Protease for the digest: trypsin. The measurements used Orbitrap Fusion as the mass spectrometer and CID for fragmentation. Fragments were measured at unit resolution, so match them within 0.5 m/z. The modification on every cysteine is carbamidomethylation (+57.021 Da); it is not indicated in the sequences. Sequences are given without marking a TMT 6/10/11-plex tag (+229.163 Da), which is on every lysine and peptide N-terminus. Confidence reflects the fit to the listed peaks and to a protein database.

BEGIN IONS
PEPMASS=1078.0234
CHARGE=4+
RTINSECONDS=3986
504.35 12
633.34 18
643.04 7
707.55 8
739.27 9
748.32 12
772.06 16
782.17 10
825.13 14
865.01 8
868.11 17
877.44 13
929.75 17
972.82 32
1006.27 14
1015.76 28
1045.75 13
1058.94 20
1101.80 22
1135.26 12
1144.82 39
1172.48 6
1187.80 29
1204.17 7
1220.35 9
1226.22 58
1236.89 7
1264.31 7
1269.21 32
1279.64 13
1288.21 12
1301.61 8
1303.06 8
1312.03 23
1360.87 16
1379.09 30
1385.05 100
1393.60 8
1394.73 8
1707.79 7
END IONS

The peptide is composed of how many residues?
The peptide has 30 residues.

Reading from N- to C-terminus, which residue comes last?
K = lysine.

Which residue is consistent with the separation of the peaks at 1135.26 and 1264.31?
Spacing 129.05 -> glutamate (E), residue mass 129.04.

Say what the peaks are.
504.35: y3 +GAK, 633.34: y4 +E, 748.32: y5 +D, 877.44: y6 +E, 1006.27: y7 +E, 1135.26: y8 +E, 1264.31: y9 +E, 1393.60: y10 +E, 1204.17: y25+++, 1279.64: y27+++ +PE, 643.04: b8++, 707.55: b9++ +E, 772.06: b10++ +E, 865.01: b12++ +GE, 1172.48: b15++ +KEE, 782.17: b15+++, 1236.89: b16++ +E, 825.13: b16+++, 1301.61: b17++ +E, 868.11: b17+++, 972.82: b20+++ +GQE, 1058.94: b22+++ +EE, 1144.82: b24+++ +EE, 1226.22: b26+++ +ED, 1269.21: b27+++ +E, 1288.21: b28+++ +G, 1312.03: b29+++ +A, 1385.05: b19-H2O++

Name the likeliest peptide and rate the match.
ATAPEVKEEEGEKEEEEGQEEEEEEDEGAK (99%)

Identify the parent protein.
Neurofilament medium polypeptide (NEFM, P07197), residues 515 to 544.

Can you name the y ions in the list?
y3, y4, y5, y6, y7, y8, y9, y10, y25 and y27.

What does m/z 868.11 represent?
The signal at m/z 868.11 is annotated b17+++: the first 17 residues (ATAPEVKEEEGEKEEEE), charge 3+.

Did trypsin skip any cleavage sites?
Number missed: 2, directly after K7 and K13.